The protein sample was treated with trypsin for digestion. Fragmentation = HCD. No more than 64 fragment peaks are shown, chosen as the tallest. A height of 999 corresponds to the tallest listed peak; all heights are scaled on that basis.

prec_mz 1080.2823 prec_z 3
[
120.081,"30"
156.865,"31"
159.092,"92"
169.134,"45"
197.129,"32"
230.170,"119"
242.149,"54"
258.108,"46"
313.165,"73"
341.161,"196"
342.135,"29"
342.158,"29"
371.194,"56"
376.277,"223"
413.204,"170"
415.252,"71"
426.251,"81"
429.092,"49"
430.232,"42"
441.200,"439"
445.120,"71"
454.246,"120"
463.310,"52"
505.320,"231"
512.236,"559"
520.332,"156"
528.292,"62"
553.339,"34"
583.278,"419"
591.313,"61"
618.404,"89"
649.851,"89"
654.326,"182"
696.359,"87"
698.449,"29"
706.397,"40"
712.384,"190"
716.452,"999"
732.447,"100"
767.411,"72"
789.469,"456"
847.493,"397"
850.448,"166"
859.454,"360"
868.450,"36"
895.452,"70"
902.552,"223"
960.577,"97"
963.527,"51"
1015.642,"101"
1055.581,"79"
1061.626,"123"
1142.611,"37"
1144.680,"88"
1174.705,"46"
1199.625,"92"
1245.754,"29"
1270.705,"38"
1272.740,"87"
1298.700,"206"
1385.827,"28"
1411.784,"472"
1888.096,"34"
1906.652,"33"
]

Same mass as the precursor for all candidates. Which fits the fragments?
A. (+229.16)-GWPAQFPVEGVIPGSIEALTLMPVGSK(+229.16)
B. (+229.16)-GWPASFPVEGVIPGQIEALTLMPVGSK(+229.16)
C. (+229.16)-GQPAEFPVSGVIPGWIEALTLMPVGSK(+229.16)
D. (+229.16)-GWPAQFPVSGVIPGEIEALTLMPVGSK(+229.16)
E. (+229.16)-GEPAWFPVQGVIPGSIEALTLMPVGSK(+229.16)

(C)

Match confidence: 0.99
Explained peaks: [(376.277, "y1"), (463.310, "y2"), (520.332, "y3"), (716.452, "y5"), (847.493, "y6"), (960.577, "y7"), (1061.626, "y8"), (1174.705, "y9"), (1245.754, "y10"), (415.252, "b2"), (712.384, "b5"), (859.454, "b6"), (1055.581, "b8"), (1142.611, "b9"), (1199.625, "b10"), (1298.700, "b11"), (1411.784, "b12"), (698.449, "y5-H2O"), (1270.705, "a11"), (169.134, "int(PV-CO)"), (197.129, "int(PV)"), (341.161, "int(PGW)"), (454.246, "int(IPGW)"), (553.339, "int(PVSGVI)"), (654.326, "int(PGWIEA)"), (120.081, "imm. F"), (159.092, "imm. W"), (230.170, "cleaved tag")]